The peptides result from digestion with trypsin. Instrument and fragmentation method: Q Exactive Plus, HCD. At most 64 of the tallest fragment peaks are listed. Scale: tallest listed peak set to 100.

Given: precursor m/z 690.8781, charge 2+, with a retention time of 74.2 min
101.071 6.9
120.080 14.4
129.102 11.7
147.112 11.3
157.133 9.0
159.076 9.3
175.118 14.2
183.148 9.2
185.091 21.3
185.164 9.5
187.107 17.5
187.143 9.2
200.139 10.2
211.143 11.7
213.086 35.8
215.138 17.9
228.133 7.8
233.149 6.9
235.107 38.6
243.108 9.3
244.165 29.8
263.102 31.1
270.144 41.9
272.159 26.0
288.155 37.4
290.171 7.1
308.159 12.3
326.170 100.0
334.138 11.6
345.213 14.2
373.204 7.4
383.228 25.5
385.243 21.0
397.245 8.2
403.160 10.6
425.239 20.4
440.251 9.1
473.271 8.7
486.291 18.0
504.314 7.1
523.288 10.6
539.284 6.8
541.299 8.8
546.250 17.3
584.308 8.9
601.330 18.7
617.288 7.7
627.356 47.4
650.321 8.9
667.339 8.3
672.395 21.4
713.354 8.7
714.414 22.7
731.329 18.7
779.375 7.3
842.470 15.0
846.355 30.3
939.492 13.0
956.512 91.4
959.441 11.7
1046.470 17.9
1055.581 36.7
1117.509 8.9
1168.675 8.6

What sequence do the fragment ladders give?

A precursor at m/z 690.8781 with charge 2+ means a neutral mass of 1379.742 Da.

y series, reading in from the C-terminus, initial value water plus a proton (19.018):
y1 147.112: +128.094 = K
y2 244.165: +97.053 = P
y3 345.213: +101.048 = T
y4 473.271: +128.058 = Q
y5 601.330: +128.059 = Q
y6 714.414: +113.084 = L/I
y7 842.470: +128.056 = Q
y8 956.512: +114.042 = N
y9 1055.581: +99.069 = V
y10 1168.675: +113.094 = L/I
Beyond the last y ion, up to the whole peptide (MH+): 212.07 = a gap that fits D + P (order open)

b ions, from the N-terminus, starting at a proton (1.007):
b2 213.086: +212.079 = a gap that fits D + P (order open)
b3 326.170: +113.084 = L/I
b4 425.239: +99.069 = V
b5 539.284: +114.045 = N
b6 667.339: +128.055 = Q

So far the sequence reads <212.079>LVNQLQQTPK, with masses in place of the unread parts. Read L as L or I.

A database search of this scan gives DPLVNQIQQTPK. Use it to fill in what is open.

212.079 = DP (calculated 212.080)
Whole peptide: calculated 1379.741 Da, measured 1379.742.

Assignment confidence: very high
Assignments:
imm. Q: 101.071
y1-H2O: 129.102
y1: 147.112
int. PL-CO: 183.148
a2: 185.091
int. PL: 211.143
b2: 213.086
int. NQ: 243.108
y2: 244.165
b3-H2O: 308.159
b3: 326.170
y3: 345.213
a4: 397.245
b4: 425.239
y4: 473.271
b5: 539.284
y5-NH3: 584.308
y5: 601.330
b6: 667.339
y6: 714.414
y7: 842.470
y8-NH3: 939.492
y8: 956.512
y9: 1055.581
y10: 1168.675